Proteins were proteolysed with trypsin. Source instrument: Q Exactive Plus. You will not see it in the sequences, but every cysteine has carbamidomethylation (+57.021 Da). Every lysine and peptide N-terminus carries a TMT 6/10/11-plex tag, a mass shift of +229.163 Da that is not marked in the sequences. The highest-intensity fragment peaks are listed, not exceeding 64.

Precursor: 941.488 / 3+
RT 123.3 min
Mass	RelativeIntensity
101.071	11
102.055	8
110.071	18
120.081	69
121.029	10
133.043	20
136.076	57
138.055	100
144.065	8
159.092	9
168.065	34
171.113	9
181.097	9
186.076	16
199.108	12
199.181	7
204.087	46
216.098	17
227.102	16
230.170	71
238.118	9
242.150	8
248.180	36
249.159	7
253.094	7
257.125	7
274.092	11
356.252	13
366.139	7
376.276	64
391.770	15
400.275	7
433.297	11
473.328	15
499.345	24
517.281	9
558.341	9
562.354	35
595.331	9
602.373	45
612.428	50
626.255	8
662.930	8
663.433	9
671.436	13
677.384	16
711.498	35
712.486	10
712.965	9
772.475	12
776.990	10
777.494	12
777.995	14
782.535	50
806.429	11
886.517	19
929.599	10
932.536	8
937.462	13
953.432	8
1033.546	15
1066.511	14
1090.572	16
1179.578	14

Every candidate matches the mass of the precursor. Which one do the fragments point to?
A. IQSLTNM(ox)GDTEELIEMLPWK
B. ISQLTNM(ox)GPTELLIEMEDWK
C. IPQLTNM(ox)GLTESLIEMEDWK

B, namely ISQLTNM(ox)GPTELLIEMEDWK. Matched b and y ions by option: 8 for A, 13 for B and 7 for C.

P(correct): 0.90
Peak assignments:
Imm-Q 101.071
Imm-E 102.055
Imm-W 159.092
cleaved tag 230.170
y1 376.276
b3 558.341
y2 562.354
b4 671.436
y3 677.384
b5 772.475
y4 806.429
b6 886.517
y5 937.462
b7 1033.546
y6 1066.511
b8 1090.572
y7 1179.578